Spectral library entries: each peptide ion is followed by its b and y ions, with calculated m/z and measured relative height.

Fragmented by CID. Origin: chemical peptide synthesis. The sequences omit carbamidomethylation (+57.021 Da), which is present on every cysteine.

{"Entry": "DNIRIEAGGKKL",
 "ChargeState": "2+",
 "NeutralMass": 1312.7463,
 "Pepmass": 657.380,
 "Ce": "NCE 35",
 "ions": [[230.077, 2, "b2"], [260.197, 16, "y2"], [388.292, 2, "y3"], [445.313, 2, "y4"], [486.303, 1, "y9++"], [499.262, 4, "b4"], [502.335, 2, "y5"], [527.786, 3, "b10++"], [542.846, 3, "y10++"], [573.372, 13, "y6"], [591.833, 100, "b11++"], [599.867, 58, "y11++"], [612.346, 6, "b5"], [702.414, 1, "y7"], [741.389, 22, "b6"], [812.426, 13, "b7"], [815.499, 2, "y8"], [869.448, 9, "b8"], [926.469, 24, "b9"], [971.600, 2, "y9"], [1054.564, 74, "b10"]]}

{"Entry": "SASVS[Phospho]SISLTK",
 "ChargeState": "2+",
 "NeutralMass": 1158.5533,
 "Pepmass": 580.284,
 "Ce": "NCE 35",
 "ions": [[246.108, 9, "b3"], [248.160, 15, "y2"], [324.700, 1, "y6++"], [345.177, 6, "b4"], [361.245, 12, "y3"], [408.199, 2, "y7++"], [448.277, 56, "y4"], [457.733, 7, "y8++"], [501.249, 100, "y9++"], [512.175, 4, "b5"], [536.768, 13, "y10++"], [561.361, 21, "y5"], [599.207, 6, "b6"], [648.393, 11, "y6"], [712.291, 4, "b7"], [799.323, 4, "b8"], [815.391, 48, "y7"], [912.407, 3, "b9"], [914.459, 11, "y8"], [1001.491, 30, "y9"], [1013.455, 7, "b10"]]}

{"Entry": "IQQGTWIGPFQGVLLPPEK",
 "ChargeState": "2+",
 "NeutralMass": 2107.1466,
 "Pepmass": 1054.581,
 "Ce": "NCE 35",
 "ions": [[373.208, 3, "y3"], [470.261, 54, "y4"], [528.278, 1, "b5"], [583.345, 5, "y5"], [696.429, 8, "y6"], [697.906, 3, "y13++"], [714.357, 6, "b6"], [790.945, 2, "y14++"], [795.497, 1, "y7"], [827.441, 15, "b7"], [852.519, 6, "y8"], [884.462, 5, "b8"], [934.009, 13, "y17++"], [980.578, 3, "y9"], [981.515, 2, "b9"], [998.039, 2, "y18++"], [1128.584, 1, "b10"], [1224.699, 25, "y11"], [1256.642, 3, "b11"], [1281.720, 100, "y12"], [1394.804, 28, "y13"], [1412.732, 3, "b13"], [1525.816, 4, "b14"], [1580.884, 7, "y14"], [1638.900, 40, "b15"], [1681.931, 1, "y15"], [1738.953, 2, "y16"]]}

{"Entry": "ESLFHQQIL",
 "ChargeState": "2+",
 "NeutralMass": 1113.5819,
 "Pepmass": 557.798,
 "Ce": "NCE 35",
 "ions": [[217.082, 1, "b2"], [245.186, 14, "y2"], [330.166, 2, "b3"], [371.680, 5, "b6++"], [373.245, 2, "y3"], [435.709, 14, "b7++"], [449.761, 2, "y7++"], [477.234, 1, "b4"], [492.251, 100, "b8++"], [493.277, 26, "y8++"], [501.303, 9, "y4"], [614.293, 3, "b5"], [638.362, 4, "y5"], [742.352, 3, "b6"], [785.430, 5, "y6"], [870.410, 23, "b7"], [898.515, 3, "y7"], [983.495, 10, "b8"]]}